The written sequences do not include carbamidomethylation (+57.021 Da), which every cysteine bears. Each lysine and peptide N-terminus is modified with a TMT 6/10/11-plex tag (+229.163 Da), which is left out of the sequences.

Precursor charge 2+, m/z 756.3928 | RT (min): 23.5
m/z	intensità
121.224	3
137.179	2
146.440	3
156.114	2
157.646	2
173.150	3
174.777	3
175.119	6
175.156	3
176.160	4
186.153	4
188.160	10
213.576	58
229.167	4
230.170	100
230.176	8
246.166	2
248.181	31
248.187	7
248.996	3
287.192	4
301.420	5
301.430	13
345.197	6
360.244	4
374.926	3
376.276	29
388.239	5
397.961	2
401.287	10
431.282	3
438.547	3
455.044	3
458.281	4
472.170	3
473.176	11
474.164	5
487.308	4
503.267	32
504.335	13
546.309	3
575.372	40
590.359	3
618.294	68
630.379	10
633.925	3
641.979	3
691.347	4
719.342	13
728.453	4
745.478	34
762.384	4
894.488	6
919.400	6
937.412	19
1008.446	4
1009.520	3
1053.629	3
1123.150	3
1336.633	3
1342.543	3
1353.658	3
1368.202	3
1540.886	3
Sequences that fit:
  GTDDTW(diox)AQK [90%]
Mods: dioxidation on W6
Chemical formula: C59[13C]8H104N14[15N]2O23
Calculated mass: 1510.7669 Da
Precursor error: +2.7 ppm
Protein's organism: Mus musculus
Measured neutral mass: 1510.771 Da
Residues the ladder does not order: none
Peaks accounted for: {"376.276": "y1", "504.335": "y2", "575.372": "y3", "894.488": "y5", "1009.520": "y6", "287.192": "b1", "388.239": "b2", "503.267": "b3", "618.294": "b4", "719.342": "b5", "937.412": "b6", "1008.446": "b7", "487.308": "y2-NH3", "919.400": "b6-H2O", "360.244": "a2", "691.347": "a5", "230.170": "cleaved tag"}

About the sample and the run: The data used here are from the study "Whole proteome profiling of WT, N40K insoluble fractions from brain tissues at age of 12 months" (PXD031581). The sample derives from Mus musculus. The sample: run type: fraction series; material: hippocampus; time: 12 months of age; extract: RIPA-insoluble fraction (8 M urea, 2% SDS); tmt mix: wild type and N40K transgenic; fraction: 36. The digest was prepared with trypsin. Setup: Q Exactive HF, HCD.